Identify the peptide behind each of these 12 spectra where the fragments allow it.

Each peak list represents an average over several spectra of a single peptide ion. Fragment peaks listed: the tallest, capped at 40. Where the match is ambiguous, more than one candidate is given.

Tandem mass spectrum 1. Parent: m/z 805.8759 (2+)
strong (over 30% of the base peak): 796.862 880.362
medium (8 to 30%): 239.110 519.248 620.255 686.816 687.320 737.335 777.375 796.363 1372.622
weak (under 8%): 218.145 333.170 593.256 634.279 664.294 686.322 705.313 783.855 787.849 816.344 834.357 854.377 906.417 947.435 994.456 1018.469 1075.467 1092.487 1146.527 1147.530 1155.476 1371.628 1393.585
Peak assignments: 218.145 = y2; 239.110 = b2; 333.170 = y3; 519.248 = y4; 593.256 = b6; 634.279 = y5; 664.294 = b7; 686.816 = y13++; 687.320 = y13++ M+1; 705.313 = y6; 737.335 = y14++; 777.375 = b8; 796.862 = prec-H2O++; 816.344 = y7-H2O; 834.357 = y7; 906.417 = b9; 947.435 = y8; 1018.469 = y9; 1092.487 = b11; 1146.527 = y11; 1147.530 = y11 M+1; 1372.622 = y13; 1393.585 = b13
Candidate: HTPEGAALEADWN[Deamidated]AK
P(correct): 0.99
Could also be: none

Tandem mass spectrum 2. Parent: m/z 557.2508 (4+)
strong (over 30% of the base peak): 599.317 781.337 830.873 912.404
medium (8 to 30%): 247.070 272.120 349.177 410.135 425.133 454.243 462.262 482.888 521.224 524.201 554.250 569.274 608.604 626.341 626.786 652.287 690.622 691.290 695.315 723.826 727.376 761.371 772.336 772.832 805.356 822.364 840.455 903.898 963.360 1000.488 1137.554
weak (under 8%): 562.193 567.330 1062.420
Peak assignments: 247.070 = DM internal; 272.120 = b3; 349.177 = y3; 410.135 = DMY internal; 425.133 = N[Deamidated]GHD internal; 462.262 = y4; 482.888 = y12+++; 521.224 = y13+++; 554.250 = y14+++; 569.274 = y9++; 599.317 = y5; 608.604 = y15+++; 626.786 = y10++; 652.287 = y16+++; 690.622 = y17+++; 695.315 = y11++; 723.826 = y12++; 727.376 = y6; 772.336 = y13-H2O++; 772.832 = y13-NH3++; 781.337 = y13++; 822.364 = y14-NH3++; 830.873 = y14++; 840.455 = y7; 903.898 = y15-NH3++; 912.404 = y15++; 1000.488 = y8; 1137.554 = y9
Candidate: GVDMYVN[Deamidated]GHDHC[Carbamidomethyl]LQHISSR
P(correct): 0.99
Could also be: none

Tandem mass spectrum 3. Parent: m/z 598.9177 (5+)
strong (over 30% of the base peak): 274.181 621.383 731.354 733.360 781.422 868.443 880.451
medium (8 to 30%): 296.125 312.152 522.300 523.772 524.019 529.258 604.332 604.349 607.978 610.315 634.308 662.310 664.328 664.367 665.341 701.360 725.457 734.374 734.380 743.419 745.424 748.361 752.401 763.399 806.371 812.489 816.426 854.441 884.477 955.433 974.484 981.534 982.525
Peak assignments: 274.181 = y2; 522.300 = b5; 529.258 = y5-H2O; 634.308 = y6; 664.367 = b7; 665.341 = y13-H2O++; 731.354 = y7; 868.443 = y8; 880.451 = b9-H2O; 884.477 = y17++; 955.433 = y9
Candidate: LASHLAASFPN[Deamidated]LHGLLHAALSHPSSADVR
P(correct): 0.90
Could also be: none

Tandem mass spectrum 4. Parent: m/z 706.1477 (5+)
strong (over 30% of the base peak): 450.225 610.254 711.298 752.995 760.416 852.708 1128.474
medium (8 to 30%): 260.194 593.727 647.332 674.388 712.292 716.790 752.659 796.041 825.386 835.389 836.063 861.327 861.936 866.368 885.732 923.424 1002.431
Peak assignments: 450.225 = y4; 610.254 = y5; 647.332 = b6; 711.298 = y6; 712.292 = y6 M+1; 752.659 = y19+++; 752.995 = y19+++ M+1; 760.416 = b7; 1002.431 = y17-H2O++
Candidate: ISPVSYLLVEGIPHEDHMNHTSFVLTC[Carbamidomethyl]TSSR
P(correct): 0.60
Could also be: none

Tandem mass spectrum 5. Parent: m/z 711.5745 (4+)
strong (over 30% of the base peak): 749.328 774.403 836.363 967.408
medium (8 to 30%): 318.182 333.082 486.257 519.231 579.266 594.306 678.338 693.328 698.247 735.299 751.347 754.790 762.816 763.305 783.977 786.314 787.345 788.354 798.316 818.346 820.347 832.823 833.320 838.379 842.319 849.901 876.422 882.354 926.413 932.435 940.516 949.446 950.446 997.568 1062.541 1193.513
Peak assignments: 333.082 = GC[Carbamidomethyl]D internal; 749.328 = y7; 762.816 = b12++; 763.305 = b12++ M+1; 798.316 = b13++; 818.346 = y8-H2O; 820.347 = b6; 832.823 = b14-H2O++; 833.320 = b14-NH3++; 836.363 = y8; 882.354 = b15-H2O++; 932.435 = y9-NH3; 949.446 = y9; 950.446 = y9 M+1; 967.408 = b7; 1062.541 = y10
Candidate: IFFHDC[Carbamidomethyl]FPQGC[Carbamidomethyl]DASVLLSGSNSEQK
P(correct): 0.90
Could also be: none

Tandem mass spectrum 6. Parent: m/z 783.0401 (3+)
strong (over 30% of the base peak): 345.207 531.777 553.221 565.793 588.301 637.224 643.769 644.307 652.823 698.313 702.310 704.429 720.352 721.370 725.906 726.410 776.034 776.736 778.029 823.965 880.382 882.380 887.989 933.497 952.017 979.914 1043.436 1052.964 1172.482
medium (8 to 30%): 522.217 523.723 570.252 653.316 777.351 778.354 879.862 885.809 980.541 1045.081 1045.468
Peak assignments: 345.207 = y3; 522.217 = y8++; 588.301 = b10++; 643.769 = y10++; 644.307 = b11-NH3++; 652.823 = b11++; 653.316 = b11++ M+1; 704.429 = b6; 720.352 = y6; 777.351 = prec-NH3+++; 880.382 = y7; 933.497 = b8; 1043.436 = y8; 1172.482 = y9
Candidate: ILNHLINN[Deamidated]QNEYC[Carbamidomethyl]M[Oxidation]EVTPK
P(correct): 0.70
Could also be: ILNHLIN[Deamidated]NQNEYC[Carbamidomethyl]M[Oxidation]EVTPK (confidence 0.15)

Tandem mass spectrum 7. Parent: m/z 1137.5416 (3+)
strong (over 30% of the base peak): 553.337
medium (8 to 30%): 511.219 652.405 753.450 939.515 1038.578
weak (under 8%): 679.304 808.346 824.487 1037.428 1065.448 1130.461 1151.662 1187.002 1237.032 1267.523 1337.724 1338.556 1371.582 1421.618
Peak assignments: 511.219 = b5; 553.337 = y5; 652.405 = y6; 679.304 = b7; 753.450 = y7; 808.346 = b8; 824.487 = y8; 939.515 = y9; 1037.428 = b21++; 1038.578 = y10; 1065.448 = b10; 1130.461 = b23++; 1151.662 = y11; 1187.002 = b24++; 1267.523 = b12; 1337.724 = y13; 1338.556 = b13; 1371.582 = b28-NH3++
Candidate: HNSATPAEQEAMASAC[Carbamidomethyl]GFGGVDALVDATVPPAIR
P(correct): 0.90
Could also be: none

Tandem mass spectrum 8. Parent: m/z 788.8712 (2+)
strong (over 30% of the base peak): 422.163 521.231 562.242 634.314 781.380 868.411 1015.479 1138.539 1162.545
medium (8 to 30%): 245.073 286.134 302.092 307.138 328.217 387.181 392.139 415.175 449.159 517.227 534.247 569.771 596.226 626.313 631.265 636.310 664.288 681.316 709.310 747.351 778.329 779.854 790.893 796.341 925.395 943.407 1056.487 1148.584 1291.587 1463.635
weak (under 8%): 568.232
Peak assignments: 245.073 = DE internal; 286.134 = b3; 302.092 = GDE internal; 307.138 = y2; 387.181 = a4; 392.139 = DEF internal; 415.175 = b4; 422.163 = y3; 449.159 = GDEF internal; 521.231 = y4; 534.247 = a5; 562.242 = b5; 634.314 = y5; 681.316 = a6; 709.310 = b6; 778.329 = b7-H2O; 779.854 = prec-H2O++; 781.380 = y6; 796.341 = b7; 868.411 = y7; 925.395 = b8-H2O; 943.407 = b8; 1015.479 = y8; 1056.487 = b9; 1162.545 = y9; 1291.587 = y10; 1463.635 = y12
Candidate: IGDEFFSFIVDC[Carbamidomethyl]K
P(correct): 0.99
Could also be: none

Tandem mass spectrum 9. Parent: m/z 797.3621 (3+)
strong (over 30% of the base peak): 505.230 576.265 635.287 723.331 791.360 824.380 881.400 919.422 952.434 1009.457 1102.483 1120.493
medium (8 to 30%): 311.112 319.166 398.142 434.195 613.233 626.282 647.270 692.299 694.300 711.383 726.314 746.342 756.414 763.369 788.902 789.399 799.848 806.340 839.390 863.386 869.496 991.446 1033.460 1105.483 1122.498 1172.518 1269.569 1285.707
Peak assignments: 319.166 = y3; 434.195 = y4; 505.230 = y5; 576.265 = y6; 626.282 = y13-H2O++; 635.287 = y13++; 692.299 = b6; 723.331 = y7; 763.369 = a7; 791.360 = b7; 824.380 = y8; 863.386 = y9-H2O; 881.400 = y9; 952.434 = y10; 991.446 = y11-H2O; 1009.457 = y11; 1172.518 = y12; 1269.569 = y13
Candidate: LFGMDQVQ[Deamidated]GGSPYGAGTFAADGSR
P(correct): 0.95
Could also be: none

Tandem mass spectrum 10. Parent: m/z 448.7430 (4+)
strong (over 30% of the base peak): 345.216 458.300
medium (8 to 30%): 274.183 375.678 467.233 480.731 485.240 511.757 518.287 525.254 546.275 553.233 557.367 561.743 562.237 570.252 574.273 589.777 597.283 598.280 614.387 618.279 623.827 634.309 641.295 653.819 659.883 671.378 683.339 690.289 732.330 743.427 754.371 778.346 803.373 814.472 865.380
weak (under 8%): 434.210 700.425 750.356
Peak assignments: 274.183 = y2; 345.216 = y3; 458.300 = y4; 480.731 = b9-H2O++; 518.287 = a5; 525.254 = b10++; 546.275 = b5; 557.367 = y5; 589.777 = b11++; 614.387 = y6; 618.279 = b12++; 623.827 = y12++; 683.339 = b6; 743.427 = y7; 754.371 = b7; 814.472 = y8
Candidate: LGFDLHAHSAEGVLAVR
P(correct): 0.99
Could also be: none

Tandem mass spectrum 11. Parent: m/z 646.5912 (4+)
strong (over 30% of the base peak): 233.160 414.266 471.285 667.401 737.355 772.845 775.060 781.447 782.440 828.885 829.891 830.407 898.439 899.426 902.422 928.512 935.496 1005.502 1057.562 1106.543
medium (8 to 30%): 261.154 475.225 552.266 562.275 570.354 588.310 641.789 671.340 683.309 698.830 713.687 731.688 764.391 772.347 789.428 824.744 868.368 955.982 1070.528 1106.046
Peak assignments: 233.160 = a2; 261.154 = b2; 414.266 = y4; 471.285 = y5; 570.354 = y6; 667.401 = y7; 713.687 = y19+++; 737.355 = y20+++; 764.391 = y14++; 775.060 = y21+++; 781.447 = y8; 782.440 = y8 M+1; 898.439 = y16++; 928.512 = y9; 1005.502 = y18++; 1057.562 = y10
Candidate: IFLAETIHMLGYHEFNPVGPVAK
P(correct): 0.99
Could also be: none

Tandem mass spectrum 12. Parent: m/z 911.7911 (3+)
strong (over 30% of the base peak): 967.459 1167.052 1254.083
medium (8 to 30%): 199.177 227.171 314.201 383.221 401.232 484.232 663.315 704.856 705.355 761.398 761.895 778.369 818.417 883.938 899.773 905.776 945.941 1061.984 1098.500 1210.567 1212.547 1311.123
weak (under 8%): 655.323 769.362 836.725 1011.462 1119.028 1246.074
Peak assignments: 199.177 = a2; 227.171 = b2; 314.201 = b3; 383.221 = b4-H2O; 401.232 = b4; 484.232 = y9++; 655.323 = b13++; 663.315 = y12++; 704.856 = b14++; 705.355 = b14++ M+1; 761.398 = b15++; 761.895 = b15++ M+1; 769.362 = y7; 818.417 = b16++; 883.938 = b17++; 905.776 = prec-H2O+++; 945.941 = y18++; 967.459 = y9; 1011.462 = y19++; 1061.984 = y20++; 1098.500 = y10; 1167.052 = y22++; 1210.567 = y23++; 1212.547 = y11; 1254.083 = y24++
Candidate: IISSPLTMASHGNVLNMPTYESVSGK
P(correct): 0.90
Could also be: none

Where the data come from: Sampled organism(s): Zea mays. Spectra were acquired by CID fragmentation.